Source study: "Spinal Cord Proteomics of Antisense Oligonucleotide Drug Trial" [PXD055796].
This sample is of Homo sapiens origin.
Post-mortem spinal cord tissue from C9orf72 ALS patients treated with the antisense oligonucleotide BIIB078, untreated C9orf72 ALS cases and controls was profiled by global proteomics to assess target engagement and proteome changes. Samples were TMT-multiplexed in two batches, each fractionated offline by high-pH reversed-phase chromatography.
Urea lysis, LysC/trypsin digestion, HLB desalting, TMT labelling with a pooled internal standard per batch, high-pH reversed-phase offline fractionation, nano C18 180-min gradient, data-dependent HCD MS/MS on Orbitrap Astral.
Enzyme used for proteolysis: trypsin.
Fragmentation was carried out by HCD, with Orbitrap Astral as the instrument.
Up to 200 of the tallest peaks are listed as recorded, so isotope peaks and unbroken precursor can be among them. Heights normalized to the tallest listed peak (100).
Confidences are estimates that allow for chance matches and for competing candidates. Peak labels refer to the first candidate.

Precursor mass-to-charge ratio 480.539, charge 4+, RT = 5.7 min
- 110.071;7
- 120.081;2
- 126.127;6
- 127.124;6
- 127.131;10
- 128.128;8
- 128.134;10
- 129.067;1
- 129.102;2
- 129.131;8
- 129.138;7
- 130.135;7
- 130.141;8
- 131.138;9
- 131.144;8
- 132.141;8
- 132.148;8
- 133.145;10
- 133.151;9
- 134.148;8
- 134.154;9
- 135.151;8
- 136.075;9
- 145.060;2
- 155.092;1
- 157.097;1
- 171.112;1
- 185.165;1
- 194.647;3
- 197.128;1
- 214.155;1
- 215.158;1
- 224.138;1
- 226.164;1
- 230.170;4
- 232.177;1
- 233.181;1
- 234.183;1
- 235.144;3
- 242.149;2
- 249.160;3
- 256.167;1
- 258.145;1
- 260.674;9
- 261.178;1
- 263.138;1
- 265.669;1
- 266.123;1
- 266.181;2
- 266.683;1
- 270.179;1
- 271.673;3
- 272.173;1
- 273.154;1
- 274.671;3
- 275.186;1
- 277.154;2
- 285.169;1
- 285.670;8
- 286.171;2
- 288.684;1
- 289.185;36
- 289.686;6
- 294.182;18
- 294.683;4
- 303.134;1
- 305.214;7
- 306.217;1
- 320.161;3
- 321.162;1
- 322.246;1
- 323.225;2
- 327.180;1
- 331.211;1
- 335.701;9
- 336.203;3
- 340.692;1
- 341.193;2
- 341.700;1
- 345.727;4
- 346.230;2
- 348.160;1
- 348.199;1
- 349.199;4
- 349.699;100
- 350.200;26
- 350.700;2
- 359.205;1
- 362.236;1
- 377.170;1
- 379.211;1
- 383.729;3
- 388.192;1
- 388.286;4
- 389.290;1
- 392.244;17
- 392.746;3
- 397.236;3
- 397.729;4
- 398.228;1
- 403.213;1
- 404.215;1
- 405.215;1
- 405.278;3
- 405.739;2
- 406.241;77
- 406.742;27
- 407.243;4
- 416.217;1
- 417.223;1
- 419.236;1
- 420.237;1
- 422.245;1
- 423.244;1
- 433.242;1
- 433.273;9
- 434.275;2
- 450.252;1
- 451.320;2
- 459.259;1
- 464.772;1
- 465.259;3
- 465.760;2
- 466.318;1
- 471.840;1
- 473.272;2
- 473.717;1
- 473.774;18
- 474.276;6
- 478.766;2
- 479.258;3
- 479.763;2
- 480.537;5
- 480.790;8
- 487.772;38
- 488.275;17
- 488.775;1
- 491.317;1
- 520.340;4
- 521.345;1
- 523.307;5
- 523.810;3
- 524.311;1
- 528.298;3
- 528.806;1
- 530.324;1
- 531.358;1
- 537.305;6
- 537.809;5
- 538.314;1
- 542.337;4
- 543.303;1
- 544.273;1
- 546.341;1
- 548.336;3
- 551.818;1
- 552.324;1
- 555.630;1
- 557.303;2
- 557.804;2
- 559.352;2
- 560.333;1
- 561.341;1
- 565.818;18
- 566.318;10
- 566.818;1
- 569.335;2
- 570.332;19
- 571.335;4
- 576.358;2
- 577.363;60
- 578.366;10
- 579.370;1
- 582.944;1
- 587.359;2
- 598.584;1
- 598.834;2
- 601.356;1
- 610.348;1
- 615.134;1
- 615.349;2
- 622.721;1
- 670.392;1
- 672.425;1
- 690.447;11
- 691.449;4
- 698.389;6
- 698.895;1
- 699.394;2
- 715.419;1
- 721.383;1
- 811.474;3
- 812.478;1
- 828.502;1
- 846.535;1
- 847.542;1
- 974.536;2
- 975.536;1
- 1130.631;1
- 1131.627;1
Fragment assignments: 451.320: y1, 226.164: y1++, 520.340: y2, 260.674: y2++, 577.363: y3, 289.185: y3++, 690.447: y4, 345.727: y4++, 846.535: y6, 433.273: b1, 570.332: b2, 285.670: b2++, 698.389: b3, 349.699: b3++, 811.474: b4, 406.241: b4++, 974.536: b5, 487.772: b5++, 537.305: b6++, 1130.631: b7, 565.818: b7++, 615.349: b8++, 559.352: y3-H2O, 560.333: y3-NH3, 277.154: b2-NH3++, 340.692: b3-H2O++, 397.236: b4-H2O++, 397.729: b4-NH3++, 478.766: b5-H2O++, 528.298: b6-H2O++, 557.303: b7-NH3++, 405.278: a1, 542.337: a2, 670.392: a3, 480.537: precursor++++, 129.102: internal VG-CO, 157.097: internal VG, 171.112: internal LG, 214.155: internal QL-CO, 235.144: internal YV-CO, 242.149: internal QL, 256.167: internal VGV, 263.138: internal YV, 266.123: internal HQ, 270.179: internal GVL, 320.161: internal YVG, 379.211: internal HQL, 405.215: internal QLY, 433.242: internal LYVG, 110.071: H immonium, 136.075: Y immonium, 305.214: whole tag, 126.127: reporter ion, 127.124: reporter ion, 127.131: reporter ion, 128.128: reporter ion, 128.134: reporter ion, 129.131: reporter ion, 129.138: reporter ion, 130.135: reporter ion, 130.141: reporter ion, 131.138: reporter ion, 131.144: reporter ion, 132.141: reporter ion, 132.148: reporter ion, 133.145: reporter ion, 133.151: reporter ion, 134.148: reporter ion, 134.154: reporter ion, 135.151: reporter ion, 261.178: y2++ isotope, 286.171: b2++ isotope, 289.686: y3++ isotope, 306.217: whole tag isotope, 321.162: internal YVG isotope, 346.230: y4++ isotope, 350.200: b3++ isotope, 350.700: b3++ 2nd isotope, 398.228: b4-NH3++ isotope, 406.742: b4++ isotope, 407.243: b4++ 2nd isotope, 434.275: b1 isotope, 480.790: precursor++++ isotope, 488.275: b5++ isotope, 488.775: b5++ 2nd isotope, 521.345: y2 isotope, 537.809: b6++ isotope, 538.314: b6++ 2nd isotope, 557.804: b7-NH3++ isotope, 561.341: y3-NH3 isotope, 566.318: b7++ isotope, 566.818: b7++ 2nd isotope, 571.335: b2 isotope, 578.366: y3 isotope, 579.370: y3 2nd isotope, 691.449: y4 isotope, 699.394: b3 isotope, 812.478: b4 isotope, 975.536: b5 isotope, 1131.627: b7 isotope
Best candidate: [TMTpro]-QHQLYVGVLGS[Dehydrated]K[TMTpro]
Assignment confidence: highly likely, 90%
Mods: a TMTpro tag on the N-terminus, dehydration on S11 and a TMTpro tag on K12 | Formula: C76[13C]14H145N19[15N]4O22 | Calculated monoisotopic mass: 1918.1286 Da | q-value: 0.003 | Source protein: N(G),N(G)-dimethylarginine dimethylaminohydrolase 1 (DDAH1, O94760) | Position in protein: 46-57 | Species: Homo sapiens | Order not shown by the fragments: none